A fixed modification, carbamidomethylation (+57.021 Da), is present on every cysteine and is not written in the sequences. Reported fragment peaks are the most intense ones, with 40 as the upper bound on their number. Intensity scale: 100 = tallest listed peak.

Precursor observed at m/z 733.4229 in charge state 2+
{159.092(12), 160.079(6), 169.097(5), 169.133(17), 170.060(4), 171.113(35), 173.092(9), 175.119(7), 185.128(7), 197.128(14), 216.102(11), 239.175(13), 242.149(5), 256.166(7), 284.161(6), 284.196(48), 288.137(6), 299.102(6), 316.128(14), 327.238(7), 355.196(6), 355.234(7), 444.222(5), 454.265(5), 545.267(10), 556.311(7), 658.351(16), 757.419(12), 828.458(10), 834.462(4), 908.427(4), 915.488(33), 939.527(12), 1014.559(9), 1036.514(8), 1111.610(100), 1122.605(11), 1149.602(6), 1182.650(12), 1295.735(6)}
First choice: VALAPVSAVLTRDPG - 0.99
Mods: none; Elemental formula: C65H112N18O20; Precursor mass error: +0.8 ppm; Explained intensity: 75%; Cleavages seen: 11 of 14; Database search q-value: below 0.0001; From protein: YibQ protein (SPO2148, Q5LRI0); Organism: Ruegeria pomeroyi; Observed mass: 1464.831 Da; Stretches of unproven order: V1-A2, R12-D13, P14-G15
Assigned peaks: 169.097 AP internal | 169.133 PV-CO internal | 171.113 b2 | 173.092 y2 | 185.128 AL internal | 197.128 PV internal | 256.166 ALA internal | 284.161 PVS internal | 284.196 b3 | 327.238 a4 | 355.196 APVS internal | 355.234 b4 | 444.222 y4 | 454.265 PVSAV internal | 545.267 y5 | 556.311 y11(2+) | 658.351 y6 | 757.419 y7 | 828.458 y8 | 915.488 y9 | 1014.559 y10 | 1111.610 y11 | 1182.650 y12 | 1295.735 y13

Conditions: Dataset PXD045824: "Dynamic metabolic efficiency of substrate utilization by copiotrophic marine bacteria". Species in the dataset: Alteromonas macleodii and Ruegeria pomeroyi DSS-3. Proteins were subjected to digestion with trypsin. Recorded on Orbitrap Fusion.